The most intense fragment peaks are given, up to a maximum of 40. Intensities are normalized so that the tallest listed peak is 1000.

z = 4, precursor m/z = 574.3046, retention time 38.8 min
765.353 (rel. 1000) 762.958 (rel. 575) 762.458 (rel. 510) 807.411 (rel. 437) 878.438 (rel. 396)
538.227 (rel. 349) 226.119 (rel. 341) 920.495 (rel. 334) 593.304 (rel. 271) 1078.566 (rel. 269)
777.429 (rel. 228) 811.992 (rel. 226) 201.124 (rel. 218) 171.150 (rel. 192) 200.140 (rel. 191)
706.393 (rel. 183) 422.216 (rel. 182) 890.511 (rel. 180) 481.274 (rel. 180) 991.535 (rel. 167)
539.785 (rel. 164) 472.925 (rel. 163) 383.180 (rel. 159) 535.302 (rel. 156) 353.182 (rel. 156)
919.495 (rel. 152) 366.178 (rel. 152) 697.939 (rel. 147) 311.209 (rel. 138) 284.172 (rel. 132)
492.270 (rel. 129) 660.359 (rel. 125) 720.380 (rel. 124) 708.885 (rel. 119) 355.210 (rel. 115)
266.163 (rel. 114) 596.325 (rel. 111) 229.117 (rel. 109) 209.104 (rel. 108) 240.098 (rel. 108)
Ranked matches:
  (cam)-AVGHLDDLPGALSALSDLHAHK (0.50)
  AVGH(cam)LDDLPGALSALSDLHAHK (0.20)
The site of the modification is ambiguous.
Measured neutral mass: 2293.189 Da
Peaks accounted for (first sequence): a2 = 200.140, internal LS = 201.124, internal HA = 209.104, internal PGA = 226.119, internal LD = 229.117, y2-H2O = 266.163, y2 = 284.172, y3 = 355.210, internal HLD = 366.178, b7++ = 383.180, b4 = 422.216, y14+++ = 472.925, y4 = 492.270, b5 = 535.302, y10++ = 539.785, y11++ = 596.325, y13++ = 660.359, y14++ = 708.885, y6 = 720.380, b7 = 765.353, y7 = 807.411, b8 = 878.438, y8 = 920.495, y9 = 991.535, y10 = 1078.566

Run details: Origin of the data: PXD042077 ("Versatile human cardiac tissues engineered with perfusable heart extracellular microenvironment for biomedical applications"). The origin of the sample is Sus scrofa domesticus. Porcine hearts decellularized and processed to ECM hydrogel; bottom-up proteomics digestion; LC-MS/MS on Q Exactive HF. Proteolysis was carried out with trypsin. Spectra were recorded on Q Exactive HF using HCD fragmentation.